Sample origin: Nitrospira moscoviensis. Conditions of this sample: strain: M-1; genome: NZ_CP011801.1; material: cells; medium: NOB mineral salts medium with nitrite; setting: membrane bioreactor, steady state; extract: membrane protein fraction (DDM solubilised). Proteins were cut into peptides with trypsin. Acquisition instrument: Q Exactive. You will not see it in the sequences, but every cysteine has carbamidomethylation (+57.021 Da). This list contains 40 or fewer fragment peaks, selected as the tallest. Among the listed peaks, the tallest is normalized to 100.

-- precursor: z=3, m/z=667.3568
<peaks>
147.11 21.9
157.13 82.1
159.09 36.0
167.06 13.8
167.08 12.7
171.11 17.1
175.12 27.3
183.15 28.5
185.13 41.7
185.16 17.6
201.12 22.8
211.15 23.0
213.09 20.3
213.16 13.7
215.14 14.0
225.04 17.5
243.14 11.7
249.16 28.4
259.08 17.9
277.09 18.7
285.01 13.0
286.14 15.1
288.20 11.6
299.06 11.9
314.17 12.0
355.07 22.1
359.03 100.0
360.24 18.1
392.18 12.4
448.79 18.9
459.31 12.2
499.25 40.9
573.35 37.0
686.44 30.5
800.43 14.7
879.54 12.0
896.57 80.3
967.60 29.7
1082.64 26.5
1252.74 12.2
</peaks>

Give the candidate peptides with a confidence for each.
ALEM[Oxidation]TADGLDAPLLNVGRK
P(correct): 99%

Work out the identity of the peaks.
a_2 = 157.13, y_8 = 896.57, b_2 = 185.13, y_5 = 573.35, y_6 = 686.44, y_9 = 967.60, internal-PL-CO = 183.15, y_10 = 1082.64, internal-PL = 211.15, y_1 = 147.11, y_8(2+) = 448.79, internal-EM[Oxidation] = 277.09, y_3 = 360.24, internal-EM[Oxidation]-H2O = 259.08, internal-GL = 171.11, internal-DGL = 286.14, internal-LE-CO = 215.14, y_12 = 1252.74, y_4 = 459.31, b_3 = 314.17, y_8-NH3 = 879.54, internal-LE = 243.14

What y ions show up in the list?
y1, y3, y4, y5, y6, y8, y9, y10 and y12.

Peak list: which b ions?
b2 and b3.